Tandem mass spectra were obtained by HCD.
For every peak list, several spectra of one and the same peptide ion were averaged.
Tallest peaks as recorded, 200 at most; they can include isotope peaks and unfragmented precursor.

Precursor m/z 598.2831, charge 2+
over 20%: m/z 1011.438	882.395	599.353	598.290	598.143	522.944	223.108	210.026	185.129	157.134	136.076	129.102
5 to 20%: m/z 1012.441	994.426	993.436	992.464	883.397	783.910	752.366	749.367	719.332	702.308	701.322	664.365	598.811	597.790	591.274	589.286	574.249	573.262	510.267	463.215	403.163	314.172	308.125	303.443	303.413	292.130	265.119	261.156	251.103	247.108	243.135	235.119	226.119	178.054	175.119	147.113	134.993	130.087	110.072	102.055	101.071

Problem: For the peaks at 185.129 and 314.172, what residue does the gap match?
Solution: The gap amounts to 129.043; the matching residue is glutamate (E) at residue mass 129.043.

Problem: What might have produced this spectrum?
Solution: ALEYQQSN[Deamidated]NK
Match probability: 0.85
Competing matches: ALEYQQSNN[Deamidated]K - 0.15

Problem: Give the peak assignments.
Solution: 101.071 Imm-Q, 102.055 Imm-E, 129.102 y1-H2O+, 130.087 y1-NH3+, 136.076 Imm-Y, 147.113 y1+, 157.134 a2+, 185.129 b2+, 243.135 int(LE), 261.156 y2+, 292.130 int(YQ), 314.172 b3+, 463.215 y4+, 573.262 y5-H2O+, 574.249 y5-NH3+, 591.274 y5+, 598.290 parent++, 701.322 y6-H2O+, 702.308 y6-NH3+, 719.332 y6+, 882.395 y7+, 883.397 y7+ M+1, 993.436 y8-H2O+, 994.426 y8-H2O+ M+1, 1011.438 y8+, 1012.441 y8+ M+1

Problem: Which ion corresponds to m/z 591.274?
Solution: That's y5+ at m/z 591.274, in other words the last 5 residues (QSNNK), charge 1+.

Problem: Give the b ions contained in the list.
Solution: b2 and b3.

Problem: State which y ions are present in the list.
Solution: y1, y2, y4, y5, y6, y7 and y8.